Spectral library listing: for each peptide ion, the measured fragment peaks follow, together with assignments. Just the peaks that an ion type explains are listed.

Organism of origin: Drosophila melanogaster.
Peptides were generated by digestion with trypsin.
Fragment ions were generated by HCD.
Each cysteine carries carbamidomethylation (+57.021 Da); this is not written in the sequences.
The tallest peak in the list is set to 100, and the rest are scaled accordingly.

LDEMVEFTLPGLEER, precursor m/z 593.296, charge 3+
102.0559 5 Imm-E
120.0814 40 Imm-F
155.0822 6 int. PG
158.0934 3 y1-NH3
175.1193 13 y1
201.1242 9 a2
229.1190 14 b2
245.0776 5 int. DE
268.1662 4 int. LPG
277.1193 6 int. EF
304.1621 10 y2
350.6859 8 y6++
358.1619 7 b3
360.1588 5 int. EMV
376.1179 8 int. DEM
378.1664 3 int. EFT
433.2057 4 y3
475.1877 4 int. DEMV
489.2032 6 b4
546.2913 4 y4
588.2716 6 b5
603.3127 25 y5
683.3416 3 y6-NH3
700.3651 100 y6
717.3134 6 b6
813.4485 6 y7
Confidence: secure, 99%

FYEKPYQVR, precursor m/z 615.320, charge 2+
101.0718 7 Imm-Q
120.0815 30 Imm-F
136.0764 74 Imm-Y
175.1198 16 y1
240.1351 30 int. EK-H2O
258.1461 6 int. EK
274.1888 5 y2
283.1455 49 a2
293.1151 4 int. YE
311.1414 20 b2
389.1840 3 int. PYQ
395.7346 4 y6++
451.2519 3 y7-H2O++
565.3134 4 y4
662.3652 100 y5
790.4617 24 y6
919.5035 37 y7
Confidence: secure, 99%

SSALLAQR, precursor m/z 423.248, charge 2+
101.0716 10 Imm-Q
147.0771 28 a2
157.0614 27 b2-H2O
158.0931 8 y1-NH3
175.0721 20 b2
175.1197 57 y1
228.0988 55 b3-H2O
246.1095 24 b3
286.1524 8 y2-NH3
303.1785 9 y2
359.1943 7 b4
374.2162 58 y3
470.2751 5 y4-NH3
487.3004 100 y4
600.3856 61 y5
671.4232 59 y6
758.4567 5 y7
Confidence: secure, 99%

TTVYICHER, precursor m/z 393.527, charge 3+
110.0721 69 Imm-H
112.0878 17 Imm-R-NH3
136.0763 99 Imm-Y
158.0932 15 y1-NH3
175.1098 38 a2
175.1199 100 y1
185.0937 12 b2-H2O
203.1035 15 b2
286.1524 41 y2-H2O
304.1630 24 y2
439.2053 17 y6++
441.2224 35 y3
601.2545 74 y4
714.3382 53 y5
877.4030 40 y6
Confidence: secure, 99%

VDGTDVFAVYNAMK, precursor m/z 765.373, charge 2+
120.0814 36 Imm-F
129.1027 21 y1-H2O
136.0764 50 Imm-Y
147.1134 23 y1
187.1083 24 a2
215.1034 46 b2
256.0936 21 int. DGT-H2O
272.1258 16 b3
274.1043 17 int. DGT
389.1313 24 int. DGTD
463.2343 28 y4
470.1909 26 b5-H2O
488.2008 21 b5
626.2990 39 y5
725.3693 35 y6
796.4046 46 y7
943.4749 100 y8
1042.5441 20 y9
1157.5724 27 y10
Confidence: secure, 99%